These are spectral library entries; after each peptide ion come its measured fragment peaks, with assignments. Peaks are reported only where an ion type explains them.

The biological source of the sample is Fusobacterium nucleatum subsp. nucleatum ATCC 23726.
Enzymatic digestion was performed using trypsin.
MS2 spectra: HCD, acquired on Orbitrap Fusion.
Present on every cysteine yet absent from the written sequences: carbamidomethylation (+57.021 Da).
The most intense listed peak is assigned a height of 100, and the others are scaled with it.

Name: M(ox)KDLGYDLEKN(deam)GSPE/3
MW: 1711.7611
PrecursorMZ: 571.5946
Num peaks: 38
148.060 3 y1
171.113 4 int LG
201.123 6 int DL-CO
212.140 6 b2-CH4SO
227.103 10 y2-H2O
229.118 4 int DL
245.114 100 y2
276.139 9 b2
279.098 3 int YD
286.140 3 int DLG
327.167 4 b3-CH4SO
332.148 3 y3
336.120 4 int GYD
373.160 4 b3-H2O
388.185 28 int KN(deam)GS
391.167 11 b3
420.185 4 b7^2
449.205 4 int DLGY
497.272 3 b5-CH4SO
561.272 9 b5
614.284 4 y6-H2O
632.295 13 y6
691.323 3 b12^2
724.338 9 b6
726.330 5 b13-NH3^2
734.838 4 b13^2
743.325 6 y7-H2O
761.334 10 y7
775.365 7 b7-CH4SO
821.360 3 b7-H2O
839.364 21 b7
874.419 4 y8
888.445 2 b8-CH4SO
934.445 2 b8-H2O
952.445 6 b8
989.455 3 y9
1017.491 5 b9-CH4SO
1081.488 9 b9
Chance of being right: 98%